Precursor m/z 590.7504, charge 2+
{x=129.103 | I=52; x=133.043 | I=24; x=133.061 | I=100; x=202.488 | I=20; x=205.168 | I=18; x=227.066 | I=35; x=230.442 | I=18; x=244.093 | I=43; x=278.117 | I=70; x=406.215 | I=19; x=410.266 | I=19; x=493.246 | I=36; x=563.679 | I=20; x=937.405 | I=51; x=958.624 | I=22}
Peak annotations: 278.117 -> y2 | 937.405 -> y8 | 244.093 -> b2 | 493.246 -> y4 | 227.066 -> b2-NH3 | 133.043 -> immonium C(cam) | 406.215 -> y3
Best match: DQSDNQSKC(cam)V - strong
Mods: carbamidomethylation on C9; Elemental formula: C44H73N15O21S; Monoisotopic mass: 1179.4826 Da; Matched intensity: 51%; From protein: Zinc finger protein Xfin-like (LOC113504581, A0A7E5WRG6); Order taken from the database: D1-Q2, S3-Q6, C9-V10

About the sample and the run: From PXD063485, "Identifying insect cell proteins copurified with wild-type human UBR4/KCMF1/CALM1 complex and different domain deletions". Species: Trichoplusia ni. Sample conditions: strain: High Five cells; material: purified recombinant human UBR4/KCMF1/CALM1 complex with copurified insect proteins; extract: HisTrap affinity and size-exclusion purification. Digestion was done with Asp-N. For these measurements the instrument was Orbitrap Exploris 480 and fragmentation was done by HCD.